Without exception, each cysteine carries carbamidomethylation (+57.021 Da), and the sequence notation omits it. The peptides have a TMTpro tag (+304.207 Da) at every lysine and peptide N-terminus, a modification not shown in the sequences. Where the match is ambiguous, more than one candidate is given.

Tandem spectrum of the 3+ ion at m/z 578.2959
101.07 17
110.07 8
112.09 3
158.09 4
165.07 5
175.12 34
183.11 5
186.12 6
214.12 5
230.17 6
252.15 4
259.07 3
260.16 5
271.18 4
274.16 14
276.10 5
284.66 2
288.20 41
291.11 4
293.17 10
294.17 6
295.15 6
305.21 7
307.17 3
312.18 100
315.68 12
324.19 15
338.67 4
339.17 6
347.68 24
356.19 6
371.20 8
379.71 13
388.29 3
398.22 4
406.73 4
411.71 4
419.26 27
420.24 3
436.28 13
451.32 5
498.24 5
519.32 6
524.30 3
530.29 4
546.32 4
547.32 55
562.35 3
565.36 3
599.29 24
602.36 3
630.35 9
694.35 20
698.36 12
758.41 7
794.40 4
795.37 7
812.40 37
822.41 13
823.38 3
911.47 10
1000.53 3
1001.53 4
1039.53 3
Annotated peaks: 101.07 -> imm(Q), 110.07 -> imm(H), 112.09 -> imm(R-NH3), 158.09 -> y1-NH3, 175.12 -> y1, 186.12 -> internal VN-CO, 214.12 -> internal VN, 276.10 -> internal QM[+15.9949], 294.17 -> y2-H2O, 295.15 -> y2-NH3, 305.21 -> cleaved tag, 312.18 -> y2, 419.26 -> b1, 498.24 -> y4, 519.32 -> a2, 530.29 -> b2-NH3, 547.32 -> b2, 599.29 -> y5, 630.35 -> b3-CH4SO, 694.35 -> b3, 698.36 -> y6, 758.41 -> b4-CH4SO, 795.37 -> y7-NH3, 812.40 -> y7, 822.41 -> b4, 911.47 -> y8, 1039.53 -> y9
Possible identities: {"NQM[+15.9949]QVNVTADHR": 0.99}
Modified residues: oxidation on M3
Mass error: +0.7 ppm
Intensity explained: 63%
Order not shown by the fragments: A9-D10

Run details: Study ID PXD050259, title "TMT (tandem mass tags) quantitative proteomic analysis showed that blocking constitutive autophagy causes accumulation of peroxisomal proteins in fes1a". The sample was sourced from Arabidopsis thaliana. The sample: material: seedlings; medium: MS solid medium. Digested with trypsin. Setup: Q Exactive HF, HCD.